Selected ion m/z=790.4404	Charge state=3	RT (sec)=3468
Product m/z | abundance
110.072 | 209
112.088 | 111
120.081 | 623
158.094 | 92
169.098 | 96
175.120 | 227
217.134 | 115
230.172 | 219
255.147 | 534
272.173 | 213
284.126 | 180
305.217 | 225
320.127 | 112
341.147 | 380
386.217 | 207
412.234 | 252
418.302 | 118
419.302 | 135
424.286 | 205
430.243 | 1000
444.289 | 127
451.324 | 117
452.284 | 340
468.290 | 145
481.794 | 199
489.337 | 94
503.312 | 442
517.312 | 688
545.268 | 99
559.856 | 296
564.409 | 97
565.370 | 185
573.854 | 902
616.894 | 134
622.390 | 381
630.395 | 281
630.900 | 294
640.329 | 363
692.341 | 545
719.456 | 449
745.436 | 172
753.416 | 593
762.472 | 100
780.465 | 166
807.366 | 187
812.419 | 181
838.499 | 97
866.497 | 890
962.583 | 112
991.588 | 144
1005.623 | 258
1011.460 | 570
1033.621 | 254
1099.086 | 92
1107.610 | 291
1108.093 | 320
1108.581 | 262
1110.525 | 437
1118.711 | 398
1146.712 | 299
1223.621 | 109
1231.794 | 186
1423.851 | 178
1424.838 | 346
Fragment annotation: {"imm(R-NH3)": 112.088, "imm(F)": 120.081, "y1-NH3": 158.094, "y1": 175.120, "y2-NH3": 255.147, "y2": 272.173, "cleaved tag": 305.217, "internal-GFD": 320.127, "y4-H2O": 412.234, "y4": 430.243, "b6(2+)": 481.794, "b7(2+)": 517.312, "y5": 545.268, "b8(2+)": 573.854, "b9(2+)": 630.395, "b9(2+) 13C": 630.900, "y6": 692.341, "b4-NH3": 745.436, "b4": 762.472, "y7": 807.366, "b6": 962.583, "a7": 1005.623, "y9": 1011.460, "b7": 1033.621, "y10": 1110.525, "a8": 1118.711, "b8": 1146.712, "y11": 1223.621}
Sequence: (tmtpro)-RPFGISALIVGFDFDGTPR
Confidence: 0.99
Alternatives: none
Modified residues: a TMTpro tag on the N-terminus | Molecular formula: C104[13C]7H170N26[15N]2O29 | Calculated mass: 2368.2864 Da | Precursor mass error: +5.5 ppm | Explained intensity: 51% | Bonds covered: 12 of 18 | Protein: Proteasome subunit alpha type-7 (Psma7, Q9Z2U0) | Precursor neutral mass: 2368.299 Da | Residues whose order the peaks leave open: R1-G4, I5-S6, G11-F12, G16-T17

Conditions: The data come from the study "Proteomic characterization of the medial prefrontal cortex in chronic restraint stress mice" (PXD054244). The sample was sourced from Mus musculus. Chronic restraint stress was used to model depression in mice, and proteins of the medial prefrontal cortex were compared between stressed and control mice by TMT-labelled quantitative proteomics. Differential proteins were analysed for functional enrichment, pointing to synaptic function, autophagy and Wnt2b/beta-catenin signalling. Sample conditions: material: medial prefrontal cortex. Digestion was done with trypsin. The instrument was Orbitrap Fusion Lumos.